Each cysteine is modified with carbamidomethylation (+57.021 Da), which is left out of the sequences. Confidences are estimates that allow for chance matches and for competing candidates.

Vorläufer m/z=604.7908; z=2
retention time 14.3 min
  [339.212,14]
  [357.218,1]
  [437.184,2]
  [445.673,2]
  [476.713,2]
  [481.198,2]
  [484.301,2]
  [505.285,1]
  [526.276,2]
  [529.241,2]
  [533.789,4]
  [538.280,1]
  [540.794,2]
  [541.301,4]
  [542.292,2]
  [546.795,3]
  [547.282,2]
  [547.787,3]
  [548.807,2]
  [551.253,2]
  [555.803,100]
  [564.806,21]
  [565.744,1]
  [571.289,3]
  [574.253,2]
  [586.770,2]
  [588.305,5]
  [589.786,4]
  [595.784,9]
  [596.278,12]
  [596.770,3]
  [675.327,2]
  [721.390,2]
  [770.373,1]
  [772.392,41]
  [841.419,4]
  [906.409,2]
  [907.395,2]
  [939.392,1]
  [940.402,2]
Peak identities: 588.305 y_5; 772.392 y_7; 939.392 y_8; 437.184 b_3; 906.409 b_8; 571.289 y_5-NH3; 841.419 y_8-H3PO4; 339.212 b_3-H3PO4; 721.390 b_7-H3PO4; 555.803 parent-H3PO4++; 595.784 parent-H2O++; 596.278 parent-NH3++
Suggested sequence: RLS[Phospho]PSPTSQR (confidence 0.99)
Modified residues: phosphorylation on S3
Precursor mass error: -3.3 ppm
Share of listed intensity explained: 71%
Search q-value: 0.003
Protein: Prelamin-A/C (LMNA, P02545)
Location: 388-397
Neutral mass: 1207.567 Da
Order not shown by the fragments: R1-L2, P4-S5, P6-S8, Q9-R10

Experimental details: The sample was taken from Homo sapiens. The digest was prepared with trypsin. Analysis was carried out on autoflex.